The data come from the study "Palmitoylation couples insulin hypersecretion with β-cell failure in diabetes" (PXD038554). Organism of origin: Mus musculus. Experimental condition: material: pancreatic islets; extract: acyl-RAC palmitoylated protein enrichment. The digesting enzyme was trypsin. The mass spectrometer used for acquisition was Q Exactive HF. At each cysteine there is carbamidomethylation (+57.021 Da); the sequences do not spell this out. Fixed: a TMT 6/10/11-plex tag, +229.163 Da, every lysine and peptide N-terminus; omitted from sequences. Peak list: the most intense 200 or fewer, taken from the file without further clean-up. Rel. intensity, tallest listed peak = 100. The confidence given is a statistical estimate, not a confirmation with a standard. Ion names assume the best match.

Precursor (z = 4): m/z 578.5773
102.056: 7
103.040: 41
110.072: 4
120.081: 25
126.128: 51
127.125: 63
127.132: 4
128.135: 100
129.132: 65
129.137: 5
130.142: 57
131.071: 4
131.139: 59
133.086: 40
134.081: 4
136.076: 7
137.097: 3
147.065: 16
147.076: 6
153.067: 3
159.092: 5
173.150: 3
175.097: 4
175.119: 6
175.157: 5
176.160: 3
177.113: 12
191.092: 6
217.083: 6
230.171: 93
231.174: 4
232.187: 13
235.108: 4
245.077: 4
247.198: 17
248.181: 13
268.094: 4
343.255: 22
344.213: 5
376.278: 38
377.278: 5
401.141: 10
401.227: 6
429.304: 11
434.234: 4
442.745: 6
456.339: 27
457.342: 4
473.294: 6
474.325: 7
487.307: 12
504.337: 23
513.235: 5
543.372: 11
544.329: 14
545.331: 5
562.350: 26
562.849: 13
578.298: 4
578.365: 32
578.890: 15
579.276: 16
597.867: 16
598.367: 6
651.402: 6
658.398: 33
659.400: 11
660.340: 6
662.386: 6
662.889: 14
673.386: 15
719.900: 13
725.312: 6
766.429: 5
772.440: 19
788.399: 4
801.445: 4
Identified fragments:
* 376.28 = y1
* 504.34 = y2
* 651.40 = y3
* 766.43 = y4
* 562.35 = y5^2
* 597.87 = y6^2
* 662.39 = y7^2
* 719.90 = y8^2
* 343.26 = b1
* 456.34 = b2
* 543.37 = b3
* 658.40 = b4
* 772.44 = b5
* 487.31 = y2-NH3
* 544.33 = internal AKD
* 102.06 = immonium E
* 120.08 = immonium F
* 230.17 = tag ion
* 126.13 = tag reporter
* 127.13 = tag reporter
* 127.13 = tag reporter
* 128.14 = tag reporter
* 129.13 = tag reporter
* 129.14 = tag reporter
* 130.14 = tag reporter
* 131.14 = tag reporter
* 231.17 = tag ion M+1
* 377.28 = y1 M+1
* 457.34 = b2 M+1
* 545.33 = internal AKD M+1
* 562.85 = y5^2 M+1
* 598.37 = y6^2 M+1
* 659.40 = b4 M+1
Interpretation: LLSDNTDEAKDFQK
Estimated confidence: confident, 99%
Runners-up: none found
Mods: only the fixed ones
Chemical formula: C93[13C]12H170N21[15N]3O33
Error: +5.4 ppm
Intensity explained: 67%
Precursor neutral mass: 2310.280 Da
Order not shown by the fragments: none